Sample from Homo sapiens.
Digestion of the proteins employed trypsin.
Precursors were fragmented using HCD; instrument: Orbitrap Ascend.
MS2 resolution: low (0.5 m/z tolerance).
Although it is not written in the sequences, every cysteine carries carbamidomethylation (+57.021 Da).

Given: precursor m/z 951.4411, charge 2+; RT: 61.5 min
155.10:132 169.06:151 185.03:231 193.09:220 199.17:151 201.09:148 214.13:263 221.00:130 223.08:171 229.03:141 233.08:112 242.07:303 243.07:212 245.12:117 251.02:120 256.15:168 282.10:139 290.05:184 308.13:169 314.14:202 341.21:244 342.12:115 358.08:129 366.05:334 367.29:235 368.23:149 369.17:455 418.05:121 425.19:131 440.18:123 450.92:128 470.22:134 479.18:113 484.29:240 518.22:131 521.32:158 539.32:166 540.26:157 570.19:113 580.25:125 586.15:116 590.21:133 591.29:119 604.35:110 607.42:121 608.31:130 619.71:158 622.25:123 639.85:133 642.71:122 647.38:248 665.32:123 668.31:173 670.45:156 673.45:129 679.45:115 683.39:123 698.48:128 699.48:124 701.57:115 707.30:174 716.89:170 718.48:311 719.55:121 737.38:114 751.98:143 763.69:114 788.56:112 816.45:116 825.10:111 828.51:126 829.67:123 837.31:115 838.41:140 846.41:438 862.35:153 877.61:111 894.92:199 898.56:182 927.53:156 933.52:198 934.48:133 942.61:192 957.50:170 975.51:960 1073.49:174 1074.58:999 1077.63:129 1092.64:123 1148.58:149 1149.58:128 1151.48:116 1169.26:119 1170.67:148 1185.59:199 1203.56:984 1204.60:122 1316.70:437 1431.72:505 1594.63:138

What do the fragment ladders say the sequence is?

With a charge of 2+, the precursor at m/z 951.4411 amounts to 1900.868 Da as a neutral molecule.

y ladder from the C-terminus, baseline water + proton = 19.018:
y 185.03: +166.01 = a gap that this step does not resolve
y 256.15: +71.12 = A
y 369.17: +113.02 = L/I
y 484.29: +115.12 = D
y 647.38: +163.09 = Y
y 718.48: +71.10 = A
y 846.41: +127.93 = K/Q
y 975.51: +129.10 = E
y 1074.58: +99.07 = V
y 1203.56: +128.98 = E
y 1316.70: +113.14 = L/I
y 1431.72: +115.02 = D
Taking the last y ion from MH+ leaves 470.15 = a gap that this step does not resolve

b series, reading in from the N-terminus, initial value a proton (1.007):
b2 221.00: +219.99 = a gap (could be G + Y, in either order)
b3 308.13: +87.13 = S
b5 586.15: +278.02 = a gap (could be D + Y, or F + M, or M + M(+15.99), in either order)
b 927.53: +341.38 = a gap that this step does not resolve

b 308.13 plus y 1431.72 differs from the neutral mass plus two protons by 163.03 = Y

Partial sequence: [gap 219.99]SYDLEVE(K/Q)AYDLA[gap 166.01]. L = Leu or Ile.

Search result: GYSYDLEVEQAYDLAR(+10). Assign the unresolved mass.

GY accounts for the 219.99 gap (calc. 220.085).
R(+10) accounts for the 166.01 gap (calc. 166.109).
The whole peptide comes to 1900.872 Da, against 1900.868 measured.

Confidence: confident
Fragment matches:
185.03,y1
193.09,a2
221.00,b2
256.15,y2
290.05,b3-H2O
308.13,b3
369.17,y3
484.29,y4
586.15,b5
647.38,y5
718.48,y6
719.55,y6+i
828.51,b7 or y7-H2O
846.41,y7
927.53,b8
942.61,prec-H2O²⁺
957.50,y8-H2O
975.51,y8
1074.58,y9
1185.59,y10-H2O
1203.56,y10
1204.60,y10+i
1316.70,y11
1431.72,y12